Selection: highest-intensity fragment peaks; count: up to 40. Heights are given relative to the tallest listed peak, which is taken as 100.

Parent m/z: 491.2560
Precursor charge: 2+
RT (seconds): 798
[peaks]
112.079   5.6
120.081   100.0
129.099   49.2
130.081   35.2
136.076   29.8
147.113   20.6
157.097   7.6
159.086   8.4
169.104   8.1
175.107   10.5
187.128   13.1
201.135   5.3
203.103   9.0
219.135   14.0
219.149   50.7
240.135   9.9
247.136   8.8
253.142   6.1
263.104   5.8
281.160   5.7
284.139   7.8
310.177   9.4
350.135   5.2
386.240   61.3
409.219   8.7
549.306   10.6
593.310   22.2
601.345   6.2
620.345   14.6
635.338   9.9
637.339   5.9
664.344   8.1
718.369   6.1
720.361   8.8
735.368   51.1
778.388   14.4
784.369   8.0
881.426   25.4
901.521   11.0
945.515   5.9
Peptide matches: {"VFDAYPAAK": "high"}
Chemical formula: C47H68N10O13; Intensity explained: 51%; Bonds covered: 5 of 8; Precursor neutral mass: 980.497 Da; Stretches of unproven order: V1-F2, P6-A8
Assigned peaks:
120.081: immonium F
386.240: y4
735.368: y7
219.149: a2
136.076: immonium Y
147.113: y1
620.345: y6
549.306: y5
240.135: internal-PAA
263.104: internal-FD
350.135: internal-DAY

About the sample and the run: Cleaved with trypsin.